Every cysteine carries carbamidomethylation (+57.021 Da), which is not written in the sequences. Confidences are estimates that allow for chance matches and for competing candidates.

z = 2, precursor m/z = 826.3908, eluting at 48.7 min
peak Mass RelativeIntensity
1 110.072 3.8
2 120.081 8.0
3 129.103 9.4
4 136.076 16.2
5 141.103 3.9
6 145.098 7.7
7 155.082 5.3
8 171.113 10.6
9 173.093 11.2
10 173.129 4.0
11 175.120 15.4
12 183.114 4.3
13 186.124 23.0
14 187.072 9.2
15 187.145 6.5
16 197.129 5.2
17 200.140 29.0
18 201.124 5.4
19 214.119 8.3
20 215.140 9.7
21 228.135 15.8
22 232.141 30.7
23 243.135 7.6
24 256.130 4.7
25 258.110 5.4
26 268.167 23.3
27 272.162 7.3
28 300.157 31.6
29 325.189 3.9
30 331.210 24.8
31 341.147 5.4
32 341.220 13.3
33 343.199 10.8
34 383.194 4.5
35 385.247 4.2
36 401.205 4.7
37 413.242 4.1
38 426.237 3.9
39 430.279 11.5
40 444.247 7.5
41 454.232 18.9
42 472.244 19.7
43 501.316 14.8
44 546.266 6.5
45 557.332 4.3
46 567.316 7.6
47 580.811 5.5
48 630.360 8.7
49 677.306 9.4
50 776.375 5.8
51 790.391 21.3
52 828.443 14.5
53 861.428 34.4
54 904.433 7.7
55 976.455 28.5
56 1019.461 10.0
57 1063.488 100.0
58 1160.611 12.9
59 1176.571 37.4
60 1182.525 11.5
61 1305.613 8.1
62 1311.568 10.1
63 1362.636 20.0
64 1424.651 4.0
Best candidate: no peptide assigned
Neutral mass: 1650.767 Da

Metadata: Conditions of this sample: organism: mouse cecal microbiota; treatment: 100% U-13C glucose labelling; medium: deoxygenated M9 medium with 0.3 g/L sodium thioglycolate; setting: anaerobic incubation. Proteins were digested with trypsin. The fragmentation method was HCD, and the measurements were made on Orbitrap Fusion Lumos.